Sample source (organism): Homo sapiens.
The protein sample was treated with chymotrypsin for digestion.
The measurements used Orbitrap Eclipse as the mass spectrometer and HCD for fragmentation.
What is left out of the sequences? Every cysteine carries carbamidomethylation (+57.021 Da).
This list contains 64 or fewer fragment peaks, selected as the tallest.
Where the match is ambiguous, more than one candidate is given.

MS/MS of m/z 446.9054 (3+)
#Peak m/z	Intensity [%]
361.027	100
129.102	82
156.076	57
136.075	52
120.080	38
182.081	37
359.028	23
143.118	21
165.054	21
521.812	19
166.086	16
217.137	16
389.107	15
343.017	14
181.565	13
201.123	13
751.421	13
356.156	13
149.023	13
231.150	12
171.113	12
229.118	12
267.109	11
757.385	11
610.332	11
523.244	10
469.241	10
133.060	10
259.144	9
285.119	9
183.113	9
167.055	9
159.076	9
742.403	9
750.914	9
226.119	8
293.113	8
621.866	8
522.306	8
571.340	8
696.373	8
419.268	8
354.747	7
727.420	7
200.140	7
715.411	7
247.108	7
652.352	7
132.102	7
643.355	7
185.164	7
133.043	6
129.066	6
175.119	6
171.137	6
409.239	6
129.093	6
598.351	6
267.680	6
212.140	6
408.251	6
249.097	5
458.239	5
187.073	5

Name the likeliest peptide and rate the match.
IDATNKNIIAEH
Est. probability: 99%

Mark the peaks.
156.08 = y1, 285.12 = y2, 356.16 = y3, 469.24 = y4, 696.37 = y6, 229.12 = b2, 757.39 = b7, 267.11 = y2-H2O, 226.12 = y4-H2O^2, 201.12 = a2

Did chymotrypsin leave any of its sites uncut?
There are none.

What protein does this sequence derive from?
Ankyrin repeat and sterile alpha motif domain-containing protein 1B (ANKS1B, Q7Z6G8), residues 1117 to 1128.